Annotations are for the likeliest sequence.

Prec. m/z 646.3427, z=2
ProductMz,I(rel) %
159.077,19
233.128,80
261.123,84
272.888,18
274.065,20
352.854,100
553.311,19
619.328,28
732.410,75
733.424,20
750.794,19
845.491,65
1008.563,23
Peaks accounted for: 619.328: y5 | 732.410: y6 | 845.491: y7 | 1008.563: y8 | 553.311: y9²⁺ | 159.077: a2 | 233.128: internal PY-CO | 261.123: internal PY
Top hit: DAPYLIEEITK
Probability: 99%
Competing matches: none
Formula: C59H94N12O20 | Theoretical neutral mass: 1290.6707 Da | Mass error: +0.1 ppm | Bond coverage: 5 of 10 | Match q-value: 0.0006 | Source protein: Superkiller protein 3 (SKI3, P17883) | Residues: 1338-1348 | Taxon: Saccharomyces cerevisiae | Neutral mass: 1290.671 Da | Order not fixed by the main ion series: D1-A2, E7-K11

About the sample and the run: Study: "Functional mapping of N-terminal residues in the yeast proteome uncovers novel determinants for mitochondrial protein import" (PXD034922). The analysed material came from Saccharomyces cerevisiae. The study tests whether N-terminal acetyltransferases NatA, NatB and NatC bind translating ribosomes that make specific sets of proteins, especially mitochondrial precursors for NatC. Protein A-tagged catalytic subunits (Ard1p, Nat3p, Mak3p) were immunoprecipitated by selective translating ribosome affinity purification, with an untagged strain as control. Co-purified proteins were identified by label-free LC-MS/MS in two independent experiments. Conditions of this sample: strain: BY4741; material: cells; genotype: MAK3-protein A tagged; treatment: bait Mak3p (NatC); extract: IgG affinity purification of translating ribosomes (sel-TRAP). For digestion, trypsin was used. Instrument: Q Exactive, HCD.